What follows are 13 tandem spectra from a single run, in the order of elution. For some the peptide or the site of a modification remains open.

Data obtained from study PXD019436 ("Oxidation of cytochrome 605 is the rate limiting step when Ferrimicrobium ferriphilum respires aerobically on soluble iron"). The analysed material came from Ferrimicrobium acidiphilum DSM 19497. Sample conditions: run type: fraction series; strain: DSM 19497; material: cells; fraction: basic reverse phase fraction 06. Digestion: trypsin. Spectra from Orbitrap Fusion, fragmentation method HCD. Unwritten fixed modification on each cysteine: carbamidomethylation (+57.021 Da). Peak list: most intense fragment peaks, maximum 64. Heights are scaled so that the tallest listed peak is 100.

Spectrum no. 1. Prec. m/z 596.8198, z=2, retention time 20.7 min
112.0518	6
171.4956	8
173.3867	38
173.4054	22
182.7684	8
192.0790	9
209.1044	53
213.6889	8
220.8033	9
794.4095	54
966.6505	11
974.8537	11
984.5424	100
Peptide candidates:
  AHPISLGESGPK [60%]
  anything else [40%]
Interpreted peaks: {"b2+": 209.10, "y10+": 984.54}

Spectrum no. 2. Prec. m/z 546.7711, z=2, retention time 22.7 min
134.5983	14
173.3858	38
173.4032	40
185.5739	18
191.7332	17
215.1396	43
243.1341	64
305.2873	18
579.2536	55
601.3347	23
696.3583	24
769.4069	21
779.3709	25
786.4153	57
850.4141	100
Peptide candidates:
  IEASLGEM[+15.9949]AR [90%]
PTMs: oxidation on M8
Calculated mass: 1091.5281 Da
Precursor error: -0.4 ppm
Backbone bonds with an ion: 3 of 9
Interpreted peaks: {"a2+": 215.14, "b2+": 243.13, "y5+": 579.25, "y7+": 779.37, "y8-CH4SO+": 786.42, "y8+": 850.41}

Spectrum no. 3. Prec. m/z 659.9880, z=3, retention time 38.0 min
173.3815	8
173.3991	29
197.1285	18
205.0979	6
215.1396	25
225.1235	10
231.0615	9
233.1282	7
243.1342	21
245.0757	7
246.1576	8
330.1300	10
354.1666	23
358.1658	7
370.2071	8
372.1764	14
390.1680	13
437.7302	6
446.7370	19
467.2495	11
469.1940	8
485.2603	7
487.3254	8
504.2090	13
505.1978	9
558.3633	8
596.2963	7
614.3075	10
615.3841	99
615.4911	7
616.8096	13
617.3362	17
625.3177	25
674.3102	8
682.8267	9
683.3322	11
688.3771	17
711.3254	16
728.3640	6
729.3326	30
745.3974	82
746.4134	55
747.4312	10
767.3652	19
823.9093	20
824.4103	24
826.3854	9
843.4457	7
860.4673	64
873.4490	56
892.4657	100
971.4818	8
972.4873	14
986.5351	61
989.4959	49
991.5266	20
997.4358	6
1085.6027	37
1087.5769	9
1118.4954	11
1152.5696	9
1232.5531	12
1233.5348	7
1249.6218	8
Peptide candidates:
  EIELEDPYENMGAQLVK [99%]
PTMs: none
Calculated mass: 1976.9401 Da
Precursor error: +1.0 ppm
Backbone bonds with an ion: 12 of 16
Interpreted peaks: {"a2+": 215.14, "b2-H2O+": 225.12, "b2+": 243.13, "int. ED": 245.08, "b3-H2O+": 354.17, "int. GAQL": 370.21, "b3+": 372.18, "int. PYE": 390.17, "b4-H2O+": 467.25, "b4+": 485.26, "y4+": 487.33, "int. PYEN": 504.21, "int. EDPY": 505.20, "y5+": 558.36, "b5-H2O+": 596.30, "b5+": 614.31, "y6+": 615.38, "y11-NH3++": 616.81, "y11++": 625.32, "y12-NH3++": 674.31, "y12++": 682.83, "y12++ isotope": 683.33, "b6-H2O+": 711.33, "b6+": 729.33, "y7+": 746.41, "b7+": 826.39, "y8-NH3+": 843.45, "y8+": 860.47, "y9-NH3+": 972.49, "y9+": 989.50, "b9+": 1118.50, "y10+": 1152.57, "b10+": 1232.55, "y11+": 1249.62}
Probable co-eluting peptide: KWTATAVDLVFGANSQLR, charge 3, m/z 659.69; its peaks: y5+ 617.34, y6+ 688.38, y7+ 745.40, b8+ 873.45, y8+ 892.47, b9+ 986.54, b10+ 1085.60

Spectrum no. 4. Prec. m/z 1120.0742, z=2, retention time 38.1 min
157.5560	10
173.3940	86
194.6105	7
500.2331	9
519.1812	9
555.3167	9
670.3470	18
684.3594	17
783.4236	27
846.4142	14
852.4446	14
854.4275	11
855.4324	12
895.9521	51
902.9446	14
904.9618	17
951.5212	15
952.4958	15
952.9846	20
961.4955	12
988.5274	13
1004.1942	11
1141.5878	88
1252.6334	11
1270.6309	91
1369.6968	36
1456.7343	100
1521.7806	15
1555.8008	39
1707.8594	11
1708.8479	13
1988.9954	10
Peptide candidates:
  AIAIDEAVSVEPAEVQAEIER [90%]
PTMs: none
Calculated mass: 2238.1380 Da
Precursor error: -1.8 ppm
Backbone bonds with an ion: 5 of 20
Interpreted peaks: {"b7+": 684.36, "b8+": 783.42, "b9-H2O+": 852.44, "b10-H2O+": 951.52, "y10+": 1141.59, "y11-H2O+": 1252.63, "y11+": 1270.63, "y12+": 1369.70, "y13+": 1456.73, "y14+": 1555.80}

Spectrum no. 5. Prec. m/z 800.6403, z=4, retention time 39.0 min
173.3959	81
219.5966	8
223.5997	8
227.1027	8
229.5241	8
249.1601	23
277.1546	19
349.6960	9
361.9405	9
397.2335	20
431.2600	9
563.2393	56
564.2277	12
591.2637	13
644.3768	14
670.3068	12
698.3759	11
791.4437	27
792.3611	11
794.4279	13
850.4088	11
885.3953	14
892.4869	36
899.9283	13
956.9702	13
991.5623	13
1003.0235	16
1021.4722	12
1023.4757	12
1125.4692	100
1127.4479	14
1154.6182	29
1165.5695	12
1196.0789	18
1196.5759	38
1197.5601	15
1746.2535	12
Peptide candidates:
  IYTCGITPYDAAHM[+15.9949]GHAAVYVTFDLLQR [90%]
PTMs: oxidation on M14
Calculated mass: 3198.5267 Da
Precursor error: +1.7 ppm
Backbone bonds with an ion: 8 of 27
Interpreted peaks: {"a2+": 249.16, "b2+": 277.15, "y5+": 644.38, "y12++": 698.38, "y6+": 791.44, "y7+": 892.49, "y8+": 991.56, "b19++": 1023.48, "y9+": 1154.62, "y21++": 1196.08, "y21++ isotope": 1196.58}

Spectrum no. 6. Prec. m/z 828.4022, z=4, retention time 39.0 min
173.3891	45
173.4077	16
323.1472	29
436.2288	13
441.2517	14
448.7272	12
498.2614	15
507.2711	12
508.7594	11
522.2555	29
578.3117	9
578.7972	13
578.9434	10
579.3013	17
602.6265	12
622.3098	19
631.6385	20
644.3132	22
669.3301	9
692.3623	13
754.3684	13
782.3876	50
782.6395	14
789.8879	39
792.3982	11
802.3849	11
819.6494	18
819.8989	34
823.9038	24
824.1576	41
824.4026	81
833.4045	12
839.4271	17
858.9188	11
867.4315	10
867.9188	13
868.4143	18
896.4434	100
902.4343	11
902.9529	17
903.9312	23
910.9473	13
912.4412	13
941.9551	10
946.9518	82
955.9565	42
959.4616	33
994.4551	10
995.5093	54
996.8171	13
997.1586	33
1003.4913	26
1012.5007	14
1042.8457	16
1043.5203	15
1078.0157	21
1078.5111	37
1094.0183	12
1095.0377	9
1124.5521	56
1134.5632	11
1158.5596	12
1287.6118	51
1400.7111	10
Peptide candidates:
  ANHLADGIGGHLSTYASSASLYEVGFNHFFK [99%]
PTMs: none
Calculated mass: 3309.5843 Da
Precursor error: -1.4 ppm
Backbone bonds with an ion: 21 of 30
Interpreted peaks: {"b3+": 323.15, "b4+": 436.23, "y3+": 441.25, "y7++": 448.73, "y8++": 498.26, "b5+": 507.27, "b11++": 522.26, "y4+": 578.31, "b12++": 578.80, "b12++ isotope": 579.30, "b13++": 622.31, "y10++": 644.31, "y5+": 692.36, "b15++": 754.37, "b16++": 789.89, "b8+": 792.40, "y21+++": 802.38, "precursor-H2O++++": 823.90, "precursor-NH3++++": 824.16, "b17-H2O++": 824.40, "b17++": 833.40, "y6+": 839.43, "b18-H2O++": 867.92, "b18-NH3++": 868.41, "y7+": 896.44, "y16++": 902.43, "b19-NH3++": 903.93, "b19++": 912.44, "b20-H2O++": 946.95, "b20++": 955.96, "y8+": 995.51, "y28+++": 996.82, "y28+++ isotope": 997.16, "b21-H2O++": 1003.49, "b21++": 1012.50, "b11+": 1043.52, "y19++": 1078.02, "y19++ isotope": 1078.51, "b22++": 1094.02, "y9+": 1124.55, "y20++": 1134.56, "b23++": 1158.56, "y10+": 1287.61, "y11+": 1400.71}

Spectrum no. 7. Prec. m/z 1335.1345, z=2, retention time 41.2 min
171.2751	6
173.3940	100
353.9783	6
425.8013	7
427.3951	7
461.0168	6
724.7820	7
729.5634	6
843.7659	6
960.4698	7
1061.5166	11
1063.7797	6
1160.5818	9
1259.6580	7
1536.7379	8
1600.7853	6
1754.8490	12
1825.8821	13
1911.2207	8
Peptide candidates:
  AEQLSDSIAAM[+15.9949]NYVVTDELDAELR [90%]
PTMs: oxidation on M11
Calculated mass: 2668.2538 Da
Precursor error: +0.2 ppm
Backbone bonds with an ion: 7 of 23
Interpreted peaks: {"y8+": 960.47, "y9+": 1061.52, "y10+": 1160.58, "y11+": 1259.66, "y13+": 1536.74, "y15+": 1754.85, "y16+": 1825.88}

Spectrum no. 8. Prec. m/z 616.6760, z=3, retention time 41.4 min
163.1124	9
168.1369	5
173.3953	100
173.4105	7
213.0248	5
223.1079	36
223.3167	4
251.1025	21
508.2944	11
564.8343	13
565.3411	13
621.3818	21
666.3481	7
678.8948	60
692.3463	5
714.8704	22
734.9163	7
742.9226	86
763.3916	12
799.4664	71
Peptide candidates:
  SYLQDLLVRPFQGVGR [90%]
PTMs: none
Calculated mass: 1847.0054 Da
Precursor error: +0.4 ppm
Backbone bonds with an ion: 6 of 15
Interpreted peaks: {"a2+": 223.11, "b2+": 251.10, "y9++": 508.29, "y10++": 564.83, "y10++ isotope": 565.34, "y11++": 621.38, "y12++": 678.89, "y13++": 742.92, "y14++": 799.47}

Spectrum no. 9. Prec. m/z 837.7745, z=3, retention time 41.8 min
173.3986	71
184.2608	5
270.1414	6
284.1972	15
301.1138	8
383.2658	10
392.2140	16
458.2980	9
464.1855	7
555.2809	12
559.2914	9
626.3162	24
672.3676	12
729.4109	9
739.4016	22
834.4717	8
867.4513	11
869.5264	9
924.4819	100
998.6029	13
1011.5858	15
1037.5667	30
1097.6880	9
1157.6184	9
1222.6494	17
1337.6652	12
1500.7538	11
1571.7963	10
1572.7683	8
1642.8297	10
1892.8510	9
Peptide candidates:
  GLIVNTASIAAYDGQIGQLAYSASK [99%]
PTMs: none
Calculated mass: 2510.3017 Da
Precursor error: +0.0 ppm
Backbone bonds with an ion: 14 of 24
Interpreted peaks: {"b3+": 284.20, "int. DGQ": 301.11, "b4+": 383.27, "y4+": 392.21, "y5+": 555.28, "y6+": 626.32, "y7+": 739.40, "y8+": 867.45, "b9+": 869.53, "y9+": 924.48, "b11+": 1011.59, "y10+": 1037.57, "b12-NH3+": 1157.62, "y12+": 1222.65, "y13+": 1337.67, "y14+": 1500.75, "y15+": 1571.80, "y16+": 1642.83}

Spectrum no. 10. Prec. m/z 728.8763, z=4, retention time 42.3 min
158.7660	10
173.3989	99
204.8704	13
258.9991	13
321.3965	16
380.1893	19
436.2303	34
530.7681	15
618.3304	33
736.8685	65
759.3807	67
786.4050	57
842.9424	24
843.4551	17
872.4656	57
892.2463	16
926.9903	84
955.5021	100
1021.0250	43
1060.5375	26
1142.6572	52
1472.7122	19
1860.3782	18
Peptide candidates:
  NHALPPEIMGPAIVFLASNASHGINGER [90%]
PTMs: none
Calculated mass: 2911.4763 Da
Precursor error: -0.1 ppm
Backbone bonds with an ion: 8 of 27
Interpreted peaks: {"b7++": 380.19, "b4+": 436.23, "b10++": 530.77, "y18+++": 618.33, "y14++": 736.87, "b7+": 759.38, "y15++": 786.41, "y16++": 842.94, "b8+": 872.47, "y18++": 926.99, "y19++": 955.50, "y20++": 1021.03, "b10+": 1060.54, "y14+": 1472.71}

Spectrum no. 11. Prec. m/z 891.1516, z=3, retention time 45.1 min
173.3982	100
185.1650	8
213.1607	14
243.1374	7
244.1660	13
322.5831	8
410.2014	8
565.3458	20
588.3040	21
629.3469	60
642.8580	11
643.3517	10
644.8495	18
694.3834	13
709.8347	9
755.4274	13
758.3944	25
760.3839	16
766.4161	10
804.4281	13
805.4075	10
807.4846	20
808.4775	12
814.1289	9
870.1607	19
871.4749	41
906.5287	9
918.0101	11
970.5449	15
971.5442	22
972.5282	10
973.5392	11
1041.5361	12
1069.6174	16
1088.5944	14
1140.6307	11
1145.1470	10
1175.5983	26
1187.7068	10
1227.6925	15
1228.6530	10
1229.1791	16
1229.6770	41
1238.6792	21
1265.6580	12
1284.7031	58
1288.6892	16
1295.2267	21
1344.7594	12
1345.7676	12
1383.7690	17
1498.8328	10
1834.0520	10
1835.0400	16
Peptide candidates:
  KM[+15.9949]GVELTSLAELVGSADFVTIHLPK [90%]
PTMs: oxidation on M2
Calculated mass: 2670.4302 Da
Precursor error: +1.0 ppm
Backbone bonds with an ion: 7 of 24
Interpreted peaks: {"y2+": 244.17, "b11++": 588.30, "y12++": 642.86, "b12++": 644.85, "b13++": 694.38, "b7-NH3+": 758.39, "b15++": 766.42, "y15-H2O++": 804.43, "y9+": 1069.62, "y10+": 1140.63, "b11+": 1175.60, "y11+": 1227.69, "y12+": 1284.70, "b12+": 1288.69, "y13+": 1383.77}

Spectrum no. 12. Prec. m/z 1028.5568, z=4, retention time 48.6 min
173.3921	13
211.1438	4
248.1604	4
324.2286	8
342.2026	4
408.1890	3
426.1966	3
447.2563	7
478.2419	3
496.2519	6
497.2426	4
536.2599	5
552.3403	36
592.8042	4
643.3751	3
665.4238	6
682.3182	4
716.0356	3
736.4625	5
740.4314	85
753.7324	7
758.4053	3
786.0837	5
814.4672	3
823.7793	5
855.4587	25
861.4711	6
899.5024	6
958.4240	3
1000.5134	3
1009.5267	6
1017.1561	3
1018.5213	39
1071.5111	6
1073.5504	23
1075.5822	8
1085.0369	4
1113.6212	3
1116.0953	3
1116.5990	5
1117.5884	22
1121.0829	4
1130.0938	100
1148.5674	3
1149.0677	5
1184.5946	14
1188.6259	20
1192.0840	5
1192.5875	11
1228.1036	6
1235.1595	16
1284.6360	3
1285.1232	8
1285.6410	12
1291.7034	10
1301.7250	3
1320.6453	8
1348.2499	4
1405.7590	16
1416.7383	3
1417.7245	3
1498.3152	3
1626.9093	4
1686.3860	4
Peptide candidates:
  HSATVPDSYLLPAASGLHSIQIPLLLDIAVYDPPVAQTK [99%]
PTMs: none
Calculated mass: 4110.2041 Da
Precursor error: -1.5 ppm
Backbone bonds with an ion: 20 of 38
Interpreted peaks: {"int. LP": 211.14, "y2+": 248.16, "int. LLP": 324.23, "int. LLD": 342.20, "y4+": 447.26, "b5-H2O+": 478.24, "b5+": 496.25, "b10++": 536.26, "int. PLLLD": 552.34, "b11++": 592.80, "y6+": 643.38, "int. PLLLDI": 665.42, "b21+++": 716.04, "y7+": 740.43, "b22+++": 753.73, "b23+++": 786.08, "b24+++": 823.78, "y8+": 855.46, "b25+++": 861.47, "b9+": 958.42, "y9-H2O+": 1000.51, "b20++": 1009.53, "y9+": 1018.52, "b10+": 1071.51, "b21++": 1073.55, "y10+": 1117.59, "b22-H2O++": 1121.08, "b22++": 1130.09, "b11+": 1184.59, "y11+": 1188.63, "b24++": 1235.16, "b25++": 1291.70, "b26++": 1348.25, "b27++": 1405.76, "y13+": 1416.74, "b32++": 1686.39}

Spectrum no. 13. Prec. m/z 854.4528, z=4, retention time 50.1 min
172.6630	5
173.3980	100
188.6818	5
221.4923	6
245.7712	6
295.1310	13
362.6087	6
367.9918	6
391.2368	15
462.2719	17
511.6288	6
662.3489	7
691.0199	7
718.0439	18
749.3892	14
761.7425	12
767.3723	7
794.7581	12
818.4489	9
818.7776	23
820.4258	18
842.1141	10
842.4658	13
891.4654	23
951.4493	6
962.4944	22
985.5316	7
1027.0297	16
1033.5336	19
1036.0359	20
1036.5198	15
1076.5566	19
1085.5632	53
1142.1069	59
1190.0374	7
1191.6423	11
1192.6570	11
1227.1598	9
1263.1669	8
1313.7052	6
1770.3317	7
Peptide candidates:
  GTSIAAVVDTLRDHGALEYTVIVAAAASEAAPFK [90%]
PTMs: none
Calculated mass: 3413.7831 Da
Precursor error: -0.3 ppm
Backbone bonds with an ion: 11 of 33
Interpreted peaks: {"y3+": 391.24, "y4+": 462.27, "y6+": 662.35, "b20+++": 691.02, "y7+": 749.39, "b22+++": 761.74, "b23+++": 794.76, "b24+++": 818.45, "b24+++ isotope": 818.78, "y8+": 820.43, "b25+++": 842.11, "y9+": 891.47, "y10+": 962.49, "b20-H2O++": 1027.03, "y11+": 1033.53, "b20++": 1036.04, "b21-H2O++": 1076.56, "b21++": 1085.56, "b22++": 1142.11, "b23++": 1191.64, "b24++": 1227.16}